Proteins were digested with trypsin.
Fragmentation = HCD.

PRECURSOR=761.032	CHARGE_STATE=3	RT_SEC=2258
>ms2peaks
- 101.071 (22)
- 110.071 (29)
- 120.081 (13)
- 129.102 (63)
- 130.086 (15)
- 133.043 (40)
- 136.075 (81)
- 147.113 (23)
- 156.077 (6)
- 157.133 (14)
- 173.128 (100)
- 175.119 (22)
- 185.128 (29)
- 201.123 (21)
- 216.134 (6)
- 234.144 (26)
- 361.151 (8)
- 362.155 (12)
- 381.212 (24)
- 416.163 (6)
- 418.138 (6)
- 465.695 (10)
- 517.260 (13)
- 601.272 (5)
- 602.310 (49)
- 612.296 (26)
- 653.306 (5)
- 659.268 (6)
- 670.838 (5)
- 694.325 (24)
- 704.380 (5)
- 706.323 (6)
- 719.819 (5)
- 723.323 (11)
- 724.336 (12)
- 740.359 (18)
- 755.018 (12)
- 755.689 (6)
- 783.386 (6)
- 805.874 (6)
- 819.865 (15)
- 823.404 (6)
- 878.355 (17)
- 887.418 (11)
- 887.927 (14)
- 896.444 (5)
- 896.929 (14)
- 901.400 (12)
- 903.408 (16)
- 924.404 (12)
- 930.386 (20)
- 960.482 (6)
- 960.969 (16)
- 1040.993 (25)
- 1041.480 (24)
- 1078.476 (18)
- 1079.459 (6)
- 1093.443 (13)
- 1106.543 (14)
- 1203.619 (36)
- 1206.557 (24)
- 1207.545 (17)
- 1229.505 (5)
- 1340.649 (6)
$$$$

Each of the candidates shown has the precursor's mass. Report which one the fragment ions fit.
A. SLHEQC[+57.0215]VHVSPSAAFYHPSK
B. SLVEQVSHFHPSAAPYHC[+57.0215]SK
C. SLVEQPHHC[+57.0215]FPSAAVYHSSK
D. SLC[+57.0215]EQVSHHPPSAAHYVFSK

D, that is, SLC[+57.0215]EQVSHHPPSAAHYVFSK. Matched b and y ions by option: 4 for A, 4 for B, 4 for C and 16 for D.

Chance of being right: 0.99
Fragment annotation:
147.11	y1
234.14	y2
381.21	y3
1106.54	y10
1203.62	y11
602.31	y11++
1340.65	y12
670.84	y12++
896.44	y16++
960.97	y17++
1040.99	y18++
694.33	y18+++
201.12	b2
361.15	b3
1078.48	b9
819.87	b15++
901.40	b16++
129.10	y1-H2O
130.09	y1-NH3
216.13	y2-H2O
823.40	y15-H2O++
887.93	y16-NH3++
924.40	b8-NH3
173.13	a2
755.02	parent-H2O+++
362.16	internal-SHH
418.14	internal-C[+57.0215]EQ
101.07	Imm-Q
110.07	Imm-H
120.08	Imm-F
133.04	Imm-C(cam)
136.08	Imm-Y